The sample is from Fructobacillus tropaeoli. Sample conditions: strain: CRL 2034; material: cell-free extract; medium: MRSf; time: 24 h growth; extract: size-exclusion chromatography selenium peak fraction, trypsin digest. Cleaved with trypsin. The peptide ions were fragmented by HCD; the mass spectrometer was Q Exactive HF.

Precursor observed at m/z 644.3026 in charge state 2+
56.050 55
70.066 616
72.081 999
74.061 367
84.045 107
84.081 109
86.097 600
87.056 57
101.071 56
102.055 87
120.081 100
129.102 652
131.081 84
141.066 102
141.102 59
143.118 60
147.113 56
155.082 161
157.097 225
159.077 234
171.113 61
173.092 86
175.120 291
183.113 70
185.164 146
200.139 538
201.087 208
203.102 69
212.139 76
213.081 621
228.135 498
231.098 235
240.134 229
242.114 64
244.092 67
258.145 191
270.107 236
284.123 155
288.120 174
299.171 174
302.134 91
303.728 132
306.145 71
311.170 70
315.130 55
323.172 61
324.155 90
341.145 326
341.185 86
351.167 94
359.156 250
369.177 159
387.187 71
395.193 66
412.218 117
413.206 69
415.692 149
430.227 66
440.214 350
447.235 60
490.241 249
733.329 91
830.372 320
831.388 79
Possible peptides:
1) VGTEAPGADWER	99%
Modified residues: none; Intensity explained: 53%; Cleavages seen: 7 of 11; Observed mass: 1286.591 Da; Peptide ends: one end was not made by the enzyme; Order not fixed by the main ion series: V1-G2, G7-D9, W10-E11
Matched peaks: 175.120 = y1 | 490.241 = y3 | 733.329 = y6 | 830.372 = y7 | 415.692 = y7^2 | 157.097 = b2 | 258.145 = b3 | 387.187 = b4 | 240.134 = b3-18 | 369.177 = b4-18 | 440.214 = b5-18 | 129.102 = a2 | 244.092 = internal GAD | 270.107 = internal GTE-18 | 284.123 = internal TEA-18 | 288.120 = internal GTE | 302.134 = internal TEA | 341.145 = internal PGAD | 359.156 = internal GTEA | 70.066 = imm(P) | 72.081 = imm(V) | 74.061 = imm(T) | 84.045 = imm(E-18) | 102.055 = imm(E)